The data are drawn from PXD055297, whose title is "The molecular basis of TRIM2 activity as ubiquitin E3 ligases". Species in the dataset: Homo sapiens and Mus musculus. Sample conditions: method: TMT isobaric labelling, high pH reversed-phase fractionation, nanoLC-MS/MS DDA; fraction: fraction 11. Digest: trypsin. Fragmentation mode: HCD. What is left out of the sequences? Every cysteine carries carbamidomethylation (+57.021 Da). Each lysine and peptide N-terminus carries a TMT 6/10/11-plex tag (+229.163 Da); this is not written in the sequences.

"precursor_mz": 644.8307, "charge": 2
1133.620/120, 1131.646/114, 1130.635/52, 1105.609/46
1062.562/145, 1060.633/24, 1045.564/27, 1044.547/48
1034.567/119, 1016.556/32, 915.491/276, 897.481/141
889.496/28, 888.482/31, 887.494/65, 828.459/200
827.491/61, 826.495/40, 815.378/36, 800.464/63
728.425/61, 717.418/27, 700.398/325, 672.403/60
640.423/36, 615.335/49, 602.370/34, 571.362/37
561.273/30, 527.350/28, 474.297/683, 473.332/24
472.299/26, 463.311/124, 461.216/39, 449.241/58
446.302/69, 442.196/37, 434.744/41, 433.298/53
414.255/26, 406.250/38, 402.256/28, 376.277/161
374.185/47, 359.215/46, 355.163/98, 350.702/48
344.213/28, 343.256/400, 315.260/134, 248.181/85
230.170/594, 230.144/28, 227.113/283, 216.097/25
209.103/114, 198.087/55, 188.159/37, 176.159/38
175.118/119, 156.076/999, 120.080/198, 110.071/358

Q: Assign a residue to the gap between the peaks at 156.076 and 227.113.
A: Peak-to-peak difference 71.037; matches alanine (A), residue mass 71.037.

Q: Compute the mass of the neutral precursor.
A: By the relation M = (m/z − 1.00728) × 2, M is 1287.647 Da.

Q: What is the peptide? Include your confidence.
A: LMPEQSFAH
Match probability: 99%

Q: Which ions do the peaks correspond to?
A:
156.076,y1
474.297,b2
230.170,whole tag
343.256,b1
110.071,imm(H)
700.398,b4
227.113,y2
915.491,b6
828.459,b5
120.080,imm(F)
1062.562,b7
897.481,b6-H2O
315.260,a1
1034.567,a7
209.103,y2-H2O
355.163,int. PEQ
446.302,a2
887.494,a6
800.464,a5
672.403,a4
198.087,int. QS-H2O
1044.547,b7-H2O
374.185,y3
461.216,y4
571.362,b3
442.196,int. PEQS
815.378,y7
216.097,int. QS

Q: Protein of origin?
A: Neurobeachin (Nbea, Q9EPN1, Mus musculus), residues 1620 to 1628.

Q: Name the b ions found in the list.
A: b1, b2, b3, b4, b5, b6 and b7.